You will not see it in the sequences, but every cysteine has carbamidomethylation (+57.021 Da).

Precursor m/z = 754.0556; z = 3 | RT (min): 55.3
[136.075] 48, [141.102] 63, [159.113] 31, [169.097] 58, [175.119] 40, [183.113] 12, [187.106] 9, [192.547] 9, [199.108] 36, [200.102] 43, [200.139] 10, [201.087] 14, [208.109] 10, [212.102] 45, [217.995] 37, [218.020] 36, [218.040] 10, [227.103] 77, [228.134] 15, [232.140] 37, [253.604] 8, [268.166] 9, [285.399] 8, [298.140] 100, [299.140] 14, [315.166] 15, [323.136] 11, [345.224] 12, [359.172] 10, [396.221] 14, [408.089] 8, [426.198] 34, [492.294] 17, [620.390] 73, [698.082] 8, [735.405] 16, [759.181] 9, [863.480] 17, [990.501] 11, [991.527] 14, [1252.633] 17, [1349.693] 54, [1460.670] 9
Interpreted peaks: 175.119 = y(1) +R, 232.140 = y(2) +G, 345.224 = y(3) +L, 492.294 = y(4) +F, 620.390 = y(5) +K, 735.405 = y(6) +D, 863.480 = y(7) +Q, 991.527 = y(8) +Q, 1252.633 = y(10) +NF, 1349.693 = y(11) +P, 169.097 = b(2) +AP, 298.140 = b(3) +E, 990.501 = b(10)-NH3, 141.102 = a(2), 159.113 = int VS-CO, 187.106 = int VS, 199.108 = int PE-CO, 200.102 = int AQ, 200.139 = int QV-CO, 201.087 = int EA, 212.102 = int PN, 227.103 = int PE, 228.134 = int QV, 315.166 = int QVS, 359.172 = int PNF, 426.198 = int PEAQ
Best hit: APEAQVSVQPNFQQDKFLGR with an M+1 precursor [highly likely, 90%]
Mods: none | Formula: C100H155N29O31 | Bond coverage: 12 of 19 | Residues whose order the peaks leave open: A1-P2, A4-Q9, N11-F12

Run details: The sample was sourced from Homo sapiens. Recorded for this sample: material: aqueous humor; method: label-free shotgun LC-MS/MS, Q Exactive. Fragmentation method: HCD.